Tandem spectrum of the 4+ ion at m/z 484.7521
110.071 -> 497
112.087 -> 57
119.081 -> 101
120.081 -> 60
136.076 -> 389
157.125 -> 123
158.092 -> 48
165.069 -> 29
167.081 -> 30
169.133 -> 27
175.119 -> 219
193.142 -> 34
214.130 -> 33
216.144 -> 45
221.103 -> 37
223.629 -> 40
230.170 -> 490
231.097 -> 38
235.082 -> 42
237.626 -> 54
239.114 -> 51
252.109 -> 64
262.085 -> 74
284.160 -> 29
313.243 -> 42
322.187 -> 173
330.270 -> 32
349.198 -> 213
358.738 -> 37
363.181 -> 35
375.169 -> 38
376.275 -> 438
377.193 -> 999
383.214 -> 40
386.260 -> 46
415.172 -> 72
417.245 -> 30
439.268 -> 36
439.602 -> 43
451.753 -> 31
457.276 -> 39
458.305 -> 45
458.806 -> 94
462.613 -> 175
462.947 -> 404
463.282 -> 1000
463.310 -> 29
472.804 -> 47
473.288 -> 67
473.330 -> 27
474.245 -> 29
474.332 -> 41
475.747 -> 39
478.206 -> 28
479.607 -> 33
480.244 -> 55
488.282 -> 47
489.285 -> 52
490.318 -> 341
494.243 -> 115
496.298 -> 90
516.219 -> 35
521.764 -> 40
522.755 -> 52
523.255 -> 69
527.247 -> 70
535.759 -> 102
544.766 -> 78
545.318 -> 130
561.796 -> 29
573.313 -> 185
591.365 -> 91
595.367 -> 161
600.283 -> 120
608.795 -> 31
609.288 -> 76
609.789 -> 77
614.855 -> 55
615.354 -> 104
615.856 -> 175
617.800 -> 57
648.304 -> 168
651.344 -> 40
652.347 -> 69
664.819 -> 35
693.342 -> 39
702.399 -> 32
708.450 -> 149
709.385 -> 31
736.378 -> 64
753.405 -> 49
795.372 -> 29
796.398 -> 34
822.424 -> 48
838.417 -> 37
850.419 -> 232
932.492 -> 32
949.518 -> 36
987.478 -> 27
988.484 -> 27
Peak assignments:
  110.071 imm. H
  112.087 imm. R-NH3
  136.076 imm. Y
  214.130 b2
  221.103 int(HT-H2O)
  230.170 intact tag
  231.097 int(TE)
  237.626 b4^2
  239.114 int(HT)
  252.109 int(NH)
  349.198 a3
  376.275 y1
  377.193 b3
  415.172 int(YNH)
  473.288 y2-NH3
  474.245 b4
  480.244 p-H2O^4
  490.318 y2
  494.243 b8^2
  516.219 int(YNHT)
  523.255 int(YPVY)
  535.759 b9-H2O^2
  544.766 b9^2
  545.318 a5
  573.313 b5
  591.365 y3
  600.283 b10-H2O^2
  609.288 b10^2
  609.789 b10^2 M+1
  702.399 y4-NH3
  736.378 b6
  822.424 a7
  850.419 b7
  932.492 y6-NH3
  949.518 y6
  987.478 b8
  988.484 b8 M+1
Call: RGYPVYNHTEQTNK[TMT6plex]
Assignment confidence: 99%
Close rivals: none
Molecular formula: C82[13C]4H131N24[15N]O26 | Calculated mass: 1934.9802 Da | Protein match: Glycine N-acyltransferase-like protein (Gm4952, Q5FW57) | Residues: 257-270 | Neutral mass: 1934.979 Da

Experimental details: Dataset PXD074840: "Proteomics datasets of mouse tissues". The biological material was derived from Mus musculus. The sample: strain: C57BL/6N; sex: male and female mixed in TMT set. Digestion enzyme: trypsin. The instrument was Orbitrap Exploris 240, and the fragmentation method was HCD.